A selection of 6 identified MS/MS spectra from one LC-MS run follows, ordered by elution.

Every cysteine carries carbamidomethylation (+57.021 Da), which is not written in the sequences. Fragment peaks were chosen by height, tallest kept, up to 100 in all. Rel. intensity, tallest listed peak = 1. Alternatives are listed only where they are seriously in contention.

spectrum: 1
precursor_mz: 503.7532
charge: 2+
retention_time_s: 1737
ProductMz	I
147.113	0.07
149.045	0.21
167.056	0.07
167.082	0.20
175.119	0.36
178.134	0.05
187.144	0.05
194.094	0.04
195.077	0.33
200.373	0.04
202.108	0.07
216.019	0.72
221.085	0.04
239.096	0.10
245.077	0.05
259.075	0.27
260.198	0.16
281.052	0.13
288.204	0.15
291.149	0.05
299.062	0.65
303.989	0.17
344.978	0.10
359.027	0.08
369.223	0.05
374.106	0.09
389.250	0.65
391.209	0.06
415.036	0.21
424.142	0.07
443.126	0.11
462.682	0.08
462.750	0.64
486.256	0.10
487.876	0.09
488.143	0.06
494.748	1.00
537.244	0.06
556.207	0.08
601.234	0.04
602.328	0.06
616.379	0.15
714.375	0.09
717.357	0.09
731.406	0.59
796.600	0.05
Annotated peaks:
- y1 +R, 175.119
- y2 +I, 288.204
- y3 +T, 389.250
- y5 +NI, 616.379
- y6 +D, 731.406
- y6-NH3, 714.375
- b2-NH3, 259.075
- b3-NH3, 374.106
- b4-NH3, 488.143
- b5-NH3, 601.234
- precursor-H2O(2+), 494.748
Proposed sequence: QM(ox)DNITIR
Assignment confidence: 99%

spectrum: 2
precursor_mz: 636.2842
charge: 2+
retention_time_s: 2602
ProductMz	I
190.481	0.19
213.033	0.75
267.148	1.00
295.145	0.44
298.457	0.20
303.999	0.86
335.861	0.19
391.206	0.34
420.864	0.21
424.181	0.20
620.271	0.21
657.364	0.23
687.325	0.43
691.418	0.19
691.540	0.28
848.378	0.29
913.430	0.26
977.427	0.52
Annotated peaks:
- y3 +PM(ox)K, 391.206
- y5 +ND, 620.271
- y7 +EV, 848.378
- y8 +E, 977.427
- b2 +FF, 295.145
- b3 +E, 424.181
- y8-CH4SO, 913.430
- a2, 267.148
Proposed sequence: FFEEVNDPM(ox)K
Assignment confidence: 90%

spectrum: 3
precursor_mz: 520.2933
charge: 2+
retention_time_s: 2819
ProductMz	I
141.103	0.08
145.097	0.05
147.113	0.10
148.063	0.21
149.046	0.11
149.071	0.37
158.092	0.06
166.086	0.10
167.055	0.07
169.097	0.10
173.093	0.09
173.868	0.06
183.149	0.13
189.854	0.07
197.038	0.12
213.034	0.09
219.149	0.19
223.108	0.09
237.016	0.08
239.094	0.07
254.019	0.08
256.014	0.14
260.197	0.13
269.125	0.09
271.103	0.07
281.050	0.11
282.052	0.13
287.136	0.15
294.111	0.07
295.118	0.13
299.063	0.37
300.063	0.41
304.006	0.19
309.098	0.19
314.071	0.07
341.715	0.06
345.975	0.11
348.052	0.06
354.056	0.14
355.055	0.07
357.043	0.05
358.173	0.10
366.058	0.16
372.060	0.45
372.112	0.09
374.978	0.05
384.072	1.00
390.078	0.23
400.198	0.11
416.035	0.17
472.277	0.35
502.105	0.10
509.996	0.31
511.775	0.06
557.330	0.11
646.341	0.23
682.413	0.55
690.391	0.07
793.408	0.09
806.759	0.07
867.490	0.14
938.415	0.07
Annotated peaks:
- y1 +K, 147.113
- y2 +L, 260.197
- y4 +PD, 472.277
- y6 +PL, 682.413
- y6(2+), 341.715
- y8 +NA, 867.490
- b2 +AT, 173.093
- b3 +N, 287.136
- b4 +A, 358.173
- b3-H2O, 269.125
- a2, 145.097
- precursor-NH3(2+), 511.775
Proposed sequence: ATNAPLPDLK
Assignment confidence: 99%

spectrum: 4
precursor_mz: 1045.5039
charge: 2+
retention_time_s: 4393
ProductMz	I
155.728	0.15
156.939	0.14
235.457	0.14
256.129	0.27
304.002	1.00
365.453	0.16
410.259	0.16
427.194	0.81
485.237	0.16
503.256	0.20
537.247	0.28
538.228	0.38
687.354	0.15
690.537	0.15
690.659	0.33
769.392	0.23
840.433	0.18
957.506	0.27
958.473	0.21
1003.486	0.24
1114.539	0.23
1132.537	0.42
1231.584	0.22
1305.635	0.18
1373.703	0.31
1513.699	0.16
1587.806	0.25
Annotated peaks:
- y4, 427.194
- y7 +TIQ, 769.392
- y8 +A, 840.433
- y9 +Y, 1003.486
- y10 +E, 1132.537
- y11 +V, 1231.584
- b5, 503.256
- b10, 958.473
- y5-H2O, 537.247
- y5-NH3, 538.228
- y10-H2O, 1114.539
- b3-H2O, 256.129
- b5-H2O, 485.237
Proposed sequence: SSVQTAGDLVEYATIQPSSH
Assignment confidence: 90%

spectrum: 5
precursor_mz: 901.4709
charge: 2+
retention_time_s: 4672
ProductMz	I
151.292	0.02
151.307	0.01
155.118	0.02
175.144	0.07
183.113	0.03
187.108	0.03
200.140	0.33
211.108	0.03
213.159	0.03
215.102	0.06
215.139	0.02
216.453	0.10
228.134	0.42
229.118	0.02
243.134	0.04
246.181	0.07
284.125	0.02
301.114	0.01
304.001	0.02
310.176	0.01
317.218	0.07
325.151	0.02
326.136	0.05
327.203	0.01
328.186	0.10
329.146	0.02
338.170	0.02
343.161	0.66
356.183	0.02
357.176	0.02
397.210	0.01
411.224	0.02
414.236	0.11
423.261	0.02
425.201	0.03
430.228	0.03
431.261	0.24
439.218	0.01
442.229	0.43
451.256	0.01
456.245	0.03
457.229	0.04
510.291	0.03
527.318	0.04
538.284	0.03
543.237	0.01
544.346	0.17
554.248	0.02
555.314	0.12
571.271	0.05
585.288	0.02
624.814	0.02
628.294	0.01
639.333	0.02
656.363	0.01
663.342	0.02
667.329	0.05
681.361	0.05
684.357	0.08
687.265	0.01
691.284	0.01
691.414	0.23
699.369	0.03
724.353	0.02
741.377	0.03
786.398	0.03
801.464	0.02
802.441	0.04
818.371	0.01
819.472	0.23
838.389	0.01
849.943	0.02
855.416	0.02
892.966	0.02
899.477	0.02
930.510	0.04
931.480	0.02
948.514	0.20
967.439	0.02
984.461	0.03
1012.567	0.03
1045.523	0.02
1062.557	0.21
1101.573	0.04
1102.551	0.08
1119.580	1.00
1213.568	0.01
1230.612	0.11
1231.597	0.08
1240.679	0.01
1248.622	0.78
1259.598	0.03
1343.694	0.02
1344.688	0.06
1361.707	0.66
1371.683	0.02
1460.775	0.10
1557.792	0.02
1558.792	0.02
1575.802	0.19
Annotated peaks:
- y4, 430.228
- y7 +PTA, 699.369
- y8 +S, 786.398
- y9 +L, 899.477
- y10 +I, 1012.567
- y12 +EV, 1240.679
- y2-H2O, 200.140
- y6-NH3, 585.288
- y7-H2O, 681.361
- precursor-NH3(2+), 892.966
Proposed sequence: ASGQAFEVILSPTAPDAK
Assignment confidence: 90%

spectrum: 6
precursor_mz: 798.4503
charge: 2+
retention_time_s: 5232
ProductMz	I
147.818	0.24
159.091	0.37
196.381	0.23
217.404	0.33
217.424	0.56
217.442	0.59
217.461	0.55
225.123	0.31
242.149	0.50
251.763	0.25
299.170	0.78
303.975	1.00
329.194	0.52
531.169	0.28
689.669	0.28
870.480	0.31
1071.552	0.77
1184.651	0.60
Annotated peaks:
- y3 +PGR, 329.194
- y8, 870.480
- y10 +NS, 1071.552
- y11 +L, 1184.651
- b2 +LQ, 242.149
- b3 +G, 299.170
- b2-NH3, 225.123
Proposed sequence: LQGLLNSAPLM(ox)LPGR
Assignment confidence: 90%

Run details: Sample from Danio rerio. Study of the role of Bbs1/BBSome in zebrafish photoreceptor outer segment protein composition. Outer segments were mechanically isolated and sucrose-gradient enriched from adult (5 month) zygotic bbs1 mutants and wild-type sibling controls (4 pooled samples each) and analysed by label-free quantitative proteomics. Experimental condition: material: photoreceptor outer segments (retina); genotype: wild type sibling; time: adult, 5 months; extract: sucrose gradient enriched outer segments. The proteins had been digested by trypsin. Spectra from Q Exactive HF, fragmentation method HCD.